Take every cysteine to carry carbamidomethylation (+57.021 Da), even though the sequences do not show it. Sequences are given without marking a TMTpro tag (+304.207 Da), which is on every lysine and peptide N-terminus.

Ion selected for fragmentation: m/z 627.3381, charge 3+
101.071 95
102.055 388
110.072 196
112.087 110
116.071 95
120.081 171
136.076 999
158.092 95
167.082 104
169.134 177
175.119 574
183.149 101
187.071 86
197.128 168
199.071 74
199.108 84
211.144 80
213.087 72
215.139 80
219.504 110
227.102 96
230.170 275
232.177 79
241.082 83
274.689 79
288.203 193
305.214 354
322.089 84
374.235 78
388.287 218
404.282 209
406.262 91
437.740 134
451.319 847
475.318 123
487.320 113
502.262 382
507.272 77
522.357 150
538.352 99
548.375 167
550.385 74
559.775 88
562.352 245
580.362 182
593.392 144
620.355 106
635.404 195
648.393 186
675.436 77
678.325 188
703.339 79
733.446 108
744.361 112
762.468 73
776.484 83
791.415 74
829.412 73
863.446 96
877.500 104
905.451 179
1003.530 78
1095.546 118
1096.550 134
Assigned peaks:
175.119	y1
102.055	immonium E
502.262	y8++
305.214	cleaved tag
562.352	b3
404.282	b1
437.740	y7++
475.318	b2
744.361	y6-NH3
112.087	immonium R-NH3
877.500	b6
158.092	y1-NH3
559.775	y9++
675.436	b4
762.468	b5
Proposed sequence: VASLSN(deam)ELSVERDR
Probability correct: 0.99
Mods: deamidation on N6
Molecular formula: C72[13C]7H135N21[15N]2O29
Error: -2.5 ppm
Intensity explained: 29%
Cleavages seen: 8 of 13
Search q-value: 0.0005
Residues the ladder does not order: L8-D13

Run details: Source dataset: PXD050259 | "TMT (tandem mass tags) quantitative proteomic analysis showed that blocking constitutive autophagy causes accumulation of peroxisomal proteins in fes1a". The analysed material came from Arabidopsis thaliana. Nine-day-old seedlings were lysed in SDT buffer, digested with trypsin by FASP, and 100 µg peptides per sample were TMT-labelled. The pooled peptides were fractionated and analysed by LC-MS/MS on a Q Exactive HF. Conditions of this sample: material: seedlings; medium: MS solid medium. Proteolytic enzyme: trypsin. The measurements used Q Exactive HF as the mass spectrometer and HCD for fragmentation.